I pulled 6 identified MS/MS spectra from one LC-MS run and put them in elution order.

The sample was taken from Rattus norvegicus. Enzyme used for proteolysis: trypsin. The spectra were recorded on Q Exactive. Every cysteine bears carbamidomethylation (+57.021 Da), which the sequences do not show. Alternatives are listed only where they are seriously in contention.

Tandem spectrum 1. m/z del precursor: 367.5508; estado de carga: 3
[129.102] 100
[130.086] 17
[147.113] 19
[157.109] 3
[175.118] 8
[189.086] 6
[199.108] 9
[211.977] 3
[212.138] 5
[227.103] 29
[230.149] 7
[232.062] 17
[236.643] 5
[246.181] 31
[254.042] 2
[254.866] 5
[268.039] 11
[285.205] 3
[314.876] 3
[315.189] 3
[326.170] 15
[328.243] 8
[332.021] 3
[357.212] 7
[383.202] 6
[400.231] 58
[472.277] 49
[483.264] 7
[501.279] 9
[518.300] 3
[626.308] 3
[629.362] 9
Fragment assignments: 129.10 y1-H2O | 400.23 b3 | 472.28 y4 | 246.18 y2 | 227.10 internal PE | 147.11 y1 | 130.09 y1-NH3 | 326.17 internal PEV | 199.11 internal PE-CO | 501.28 b4 | 357.21 y3-H2O | 230.15 internal TK | 483.26 b4-H2O | 383.20 b3-NH3 | 212.14 internal TK-H2O | 236.64 y4++ | 315.19 b5++ | 285.21 b2
Proposed sequence: RKDTKPEVK (near certain, 99%)
Chemical formula: C47H85N15O15 | Error: -4.0 ppm | Order taken from the database: R1-K2, P6-E7

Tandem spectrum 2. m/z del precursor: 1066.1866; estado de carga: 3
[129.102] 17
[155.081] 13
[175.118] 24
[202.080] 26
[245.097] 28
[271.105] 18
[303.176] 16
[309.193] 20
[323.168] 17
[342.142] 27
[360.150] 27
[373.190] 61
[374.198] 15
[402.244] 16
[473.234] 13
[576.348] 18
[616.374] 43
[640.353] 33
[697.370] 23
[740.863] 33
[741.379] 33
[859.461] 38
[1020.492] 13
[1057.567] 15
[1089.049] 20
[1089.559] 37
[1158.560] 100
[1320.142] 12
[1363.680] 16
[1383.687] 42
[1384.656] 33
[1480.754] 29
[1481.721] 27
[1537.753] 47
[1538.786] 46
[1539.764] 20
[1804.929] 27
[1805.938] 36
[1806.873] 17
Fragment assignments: 1158.56 y10 | 373.19 internal PM(ox)K | 1537.75 y14 | 616.37 y5 | 1383.69 y12 | 859.46 y7 | 1089.56 y20++ isotope | 1805.94 y17 isotope | 740.86 y13++ | 360.15 internal SNSA | 1804.93 y17 | 202.08 internal SN | 175.12 y1 | 1089.05 y20++ | 323.17 internal PPQ | 303.18 y2 | 402.24 y3 | 473.23 b5 | 155.08 internal GP
Proposed sequence: ISNSASSSGTGAPM(ox)KPAVGPPQPSDQDTLVQR (very likely, 90%)
Chemical formula: C132H218N40O50S | Error: -2.7 ppm | Order taken from the database: I1-A5, S6-A12, P13-K15, P16-V18, P21-Q22, P23-D25, Q26-D27, T28-L29

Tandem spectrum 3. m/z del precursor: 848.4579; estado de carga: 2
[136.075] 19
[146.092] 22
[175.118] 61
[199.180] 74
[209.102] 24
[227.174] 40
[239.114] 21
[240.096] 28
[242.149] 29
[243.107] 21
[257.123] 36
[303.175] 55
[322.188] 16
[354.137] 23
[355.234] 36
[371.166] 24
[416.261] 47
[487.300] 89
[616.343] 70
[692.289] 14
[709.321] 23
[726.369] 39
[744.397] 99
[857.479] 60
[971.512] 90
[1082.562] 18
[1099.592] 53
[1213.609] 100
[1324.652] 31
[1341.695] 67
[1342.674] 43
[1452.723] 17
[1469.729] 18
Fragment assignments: 1213.61 y10 | 744.40 y6 | 971.51 y8 | 487.30 y4 | 199.18 a2 | 616.34 y5 | 1341.70 y11 | 175.12 y1 | 857.48 y7 | 303.18 y2 | 1099.59 y9 | 416.26 y3 | 227.17 b2 | 726.37 y12-H2O++ | 355.23 b3 | 257.12 internal QQ | 1324.65 y11-NH3 | 242.15 internal LQ | 371.17 internal QQN | 243.11 internal QN | 1469.73 y12 | 1082.56 y9-NH3 | 1452.72 y12-NH3
Proposed sequence: LLQQNQNLQEALQR (near certain, 99%)
Chemical formula: C71H122N24O24 | Error: -3.0 ppm | Order taken from the database: none

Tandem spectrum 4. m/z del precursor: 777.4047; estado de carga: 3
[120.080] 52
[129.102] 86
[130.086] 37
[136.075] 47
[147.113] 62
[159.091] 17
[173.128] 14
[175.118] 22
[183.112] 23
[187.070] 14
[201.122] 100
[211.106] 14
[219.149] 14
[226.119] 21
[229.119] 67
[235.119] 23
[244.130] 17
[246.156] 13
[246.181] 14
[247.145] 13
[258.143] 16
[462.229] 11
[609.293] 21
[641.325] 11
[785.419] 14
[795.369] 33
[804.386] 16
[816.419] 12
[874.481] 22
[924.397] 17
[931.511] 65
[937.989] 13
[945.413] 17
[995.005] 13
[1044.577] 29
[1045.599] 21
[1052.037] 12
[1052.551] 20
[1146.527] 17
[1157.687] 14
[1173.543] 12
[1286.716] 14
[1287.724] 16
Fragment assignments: 201.12 a2 | 129.10 y1-H2O | 229.12 b2 | 931.51 y8 | 147.11 y1 | 120.08 imm. F | 130.09 y1-NH3 | 1044.58 y9 | 874.48 y7 | 244.13 internal DK | 258.14 y2-H2O | 1287.72 y11 isotope | 1157.69 y10 | 1286.72 y11 | 211.11 b2-H2O | 995.01 y17++ | 816.42 y14++ | 1173.54 b10
Proposed sequence: EVLDKNDMVELLGPRPFTEK (very likely, 90%)
Chemical formula: C103H168N26O33S | Error: -2.8 ppm | Order taken from the database: E1-V2, D4-N6, D7-V9, P14-E19

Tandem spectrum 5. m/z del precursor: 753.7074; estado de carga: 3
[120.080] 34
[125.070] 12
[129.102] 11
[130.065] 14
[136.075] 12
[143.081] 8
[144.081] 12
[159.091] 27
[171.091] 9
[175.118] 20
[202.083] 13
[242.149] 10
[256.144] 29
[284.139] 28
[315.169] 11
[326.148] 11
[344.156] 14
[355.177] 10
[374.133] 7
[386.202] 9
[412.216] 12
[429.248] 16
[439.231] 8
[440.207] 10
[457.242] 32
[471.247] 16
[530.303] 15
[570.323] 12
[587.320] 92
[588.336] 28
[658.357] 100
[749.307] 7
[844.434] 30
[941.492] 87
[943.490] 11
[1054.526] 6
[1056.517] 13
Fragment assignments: 658.36 y7 | 587.32 y6 | 941.49 y9 | 120.08 imm. F | 457.24 b5 | 844.43 y8 | 256.14 internal PW-CO | 284.14 internal PW | 159.09 imm. W | 175.12 y1 | 471.25 y9++ | 530.30 y5 | 344.16 b4 | 1056.52 y10 | 202.08 internal SN | 570.32 b6 | 125.07 b2-H2O | 326.15 b4-H2O | 440.21 b5-NH3 | 355.18 internal PWA | 242.15 internal IQ | 386.20 internal ASNI | 439.23 b5-H2O | 143.08 b2
Proposed sequence: AASNIIFSNGDLDPWAGGGIQR (near certain, 99%)
Chemical formula: C99H151N29O32 | Error: -3.4 ppm | Order taken from the database: S3-N4, F7-L12, G18-Q21

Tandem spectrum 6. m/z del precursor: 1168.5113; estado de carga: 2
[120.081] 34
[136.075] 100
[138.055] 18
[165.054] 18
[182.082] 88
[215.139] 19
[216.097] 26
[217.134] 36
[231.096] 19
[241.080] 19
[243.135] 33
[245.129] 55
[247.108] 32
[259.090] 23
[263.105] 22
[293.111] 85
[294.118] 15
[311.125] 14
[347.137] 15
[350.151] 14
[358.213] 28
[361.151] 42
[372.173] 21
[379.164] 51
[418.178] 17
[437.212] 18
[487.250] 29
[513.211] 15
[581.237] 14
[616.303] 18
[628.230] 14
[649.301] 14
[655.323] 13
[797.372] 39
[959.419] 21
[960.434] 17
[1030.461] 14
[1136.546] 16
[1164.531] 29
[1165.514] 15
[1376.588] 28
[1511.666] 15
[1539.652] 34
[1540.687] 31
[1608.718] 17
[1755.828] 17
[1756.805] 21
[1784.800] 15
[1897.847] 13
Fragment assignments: 136.08 imm. Y | 182.08 y1 | 293.11 y2-H2O | 245.13 internal PF | 379.16 b3 | 361.15 b3-H2O | 797.37 y6 | 217.13 internal PF-CO | 120.08 imm. F | 1539.65 b13 | 243.14 internal LE | 1164.53 b10 | 1376.59 b12 | 358.21 internal PFL | 216.10 internal SQ | 215.14 internal LE-CO | 437.21 internal ALDH | 418.18 internal SQMA | 1608.72 y13 | 960.43 y7 | 1511.67 a13 | 513.21 internal HPDY | 347.14 internal SQM | 581.24 b5 | 350.15 internal MAF | 311.13 y2
Proposed sequence: YSQMAFALDHPDYPFLEEY (very likely, 90%)
Chemical formula: C110H146N22O33S | Error: -2.7 ppm | Order taken from the database: Y1-Q3, M4-A5, A7-H10, P11-D12, P14-E17